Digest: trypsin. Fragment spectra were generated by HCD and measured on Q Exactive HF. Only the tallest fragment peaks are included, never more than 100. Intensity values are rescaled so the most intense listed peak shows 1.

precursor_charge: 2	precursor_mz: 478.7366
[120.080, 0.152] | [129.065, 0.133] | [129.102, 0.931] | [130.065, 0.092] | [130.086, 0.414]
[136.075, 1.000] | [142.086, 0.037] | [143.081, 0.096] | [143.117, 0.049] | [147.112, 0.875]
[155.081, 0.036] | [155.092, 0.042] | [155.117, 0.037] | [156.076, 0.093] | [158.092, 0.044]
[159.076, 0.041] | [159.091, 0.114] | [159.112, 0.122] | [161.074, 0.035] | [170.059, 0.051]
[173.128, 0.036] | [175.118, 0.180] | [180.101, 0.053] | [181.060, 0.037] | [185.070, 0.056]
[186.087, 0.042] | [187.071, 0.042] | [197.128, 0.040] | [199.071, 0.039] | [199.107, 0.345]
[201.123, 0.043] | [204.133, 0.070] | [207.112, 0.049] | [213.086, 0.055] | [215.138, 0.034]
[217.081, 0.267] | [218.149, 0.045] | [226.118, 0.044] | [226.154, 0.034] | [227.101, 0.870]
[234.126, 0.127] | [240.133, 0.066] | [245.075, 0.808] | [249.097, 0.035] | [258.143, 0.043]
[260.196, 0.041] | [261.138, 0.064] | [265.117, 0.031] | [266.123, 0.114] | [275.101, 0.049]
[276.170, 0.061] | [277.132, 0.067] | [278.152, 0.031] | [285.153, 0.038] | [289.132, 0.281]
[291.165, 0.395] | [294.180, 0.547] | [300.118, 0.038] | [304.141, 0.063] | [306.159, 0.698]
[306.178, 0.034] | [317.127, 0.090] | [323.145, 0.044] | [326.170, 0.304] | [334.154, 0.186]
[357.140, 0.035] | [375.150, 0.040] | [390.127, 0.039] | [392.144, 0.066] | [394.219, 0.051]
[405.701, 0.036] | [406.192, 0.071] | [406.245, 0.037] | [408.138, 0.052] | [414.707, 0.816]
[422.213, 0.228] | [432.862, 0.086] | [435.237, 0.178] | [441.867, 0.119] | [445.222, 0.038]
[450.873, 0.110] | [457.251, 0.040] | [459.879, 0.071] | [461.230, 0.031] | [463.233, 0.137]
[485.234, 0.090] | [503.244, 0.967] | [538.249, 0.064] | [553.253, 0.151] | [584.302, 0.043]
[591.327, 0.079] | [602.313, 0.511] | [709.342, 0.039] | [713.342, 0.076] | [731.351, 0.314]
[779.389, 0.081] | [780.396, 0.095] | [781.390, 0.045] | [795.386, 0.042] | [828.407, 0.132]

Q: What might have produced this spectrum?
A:
1. GAPEVPDSGK | 99%

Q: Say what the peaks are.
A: 503.244 (y5+) | 129.102 (y1-H2O+) | 147.112 (y1+) | 414.707 (y8++) | 602.313 (y6+) | 130.086 (y1-NH3+) | 291.165 (y3+) | 731.351 (y7+) | 326.170 (internal PEV) | 129.065 (b2+) | 828.407 (y8+) | 485.234 (y5-H2O+) | 713.342 (y7-H2O+) | 406.192 (y4+) | 204.133 (y2+) | 538.249 (internal PEVPD) | 226.118 (b3+) | 584.302 (y6-H2O+) | 300.118 (internal PDS) | 405.701 (y8-H2O++) | 357.140 (internal PDSG)

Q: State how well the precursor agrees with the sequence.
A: Since the calculated m/z is 478.7378, the error works out to -2.5 ppm.

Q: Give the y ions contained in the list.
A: y1, y2, y3, y4, y5, y6, y7 and y8.

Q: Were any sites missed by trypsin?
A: No missed sites.